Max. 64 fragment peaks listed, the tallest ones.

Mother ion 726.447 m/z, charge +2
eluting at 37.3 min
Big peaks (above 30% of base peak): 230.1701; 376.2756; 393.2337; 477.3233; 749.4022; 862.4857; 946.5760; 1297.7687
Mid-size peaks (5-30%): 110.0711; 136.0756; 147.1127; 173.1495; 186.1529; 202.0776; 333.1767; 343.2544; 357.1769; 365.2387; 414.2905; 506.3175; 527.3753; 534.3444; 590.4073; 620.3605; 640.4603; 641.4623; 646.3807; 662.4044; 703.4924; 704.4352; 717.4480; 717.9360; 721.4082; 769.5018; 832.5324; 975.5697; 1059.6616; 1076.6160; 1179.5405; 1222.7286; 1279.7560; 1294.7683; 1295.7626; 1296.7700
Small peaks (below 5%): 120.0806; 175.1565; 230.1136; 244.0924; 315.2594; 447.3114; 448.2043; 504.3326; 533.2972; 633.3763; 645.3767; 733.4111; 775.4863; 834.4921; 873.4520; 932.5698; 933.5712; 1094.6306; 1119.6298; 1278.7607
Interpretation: (tmt)-YINELLTK(tmt)
Conf.: confident
Other candidates: none
Intensity explained: 60% | Backbone bonds with an ion: 7 of 7 | Neutral mass: 1450.879 Da | Order taken from the database: none
Assigned peaks: imm. Y (136.08); cleaved tag (230.17); int. NE (244.09); int. INE (357.18); a1 (365.24); y1 (376.28); b1 (393.23); y2 (477.32); b2 (506.32); y3 (590.41); b3 (620.36); y4 (703.49); prec-H2O²⁺ (717.45); prec-NH3²⁺ (717.94); a4 (721.41); b4 (749.40); y5 (832.53); a5 (834.49); b5 (862.49); y6 (946.58); b6 (975.57); y7 (1059.66); b7 (1076.62)

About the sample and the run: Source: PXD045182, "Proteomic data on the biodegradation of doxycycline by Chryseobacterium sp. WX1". The biological material was derived from Chryseobacterium sp. P567. Sample details: strain: WX1; material: cells; time: 24 h; medium: doxycycline degradation medium. The digestion used trypsin. The spectra come from Orbitrap Exploris 480, and fragmentation was by HCD.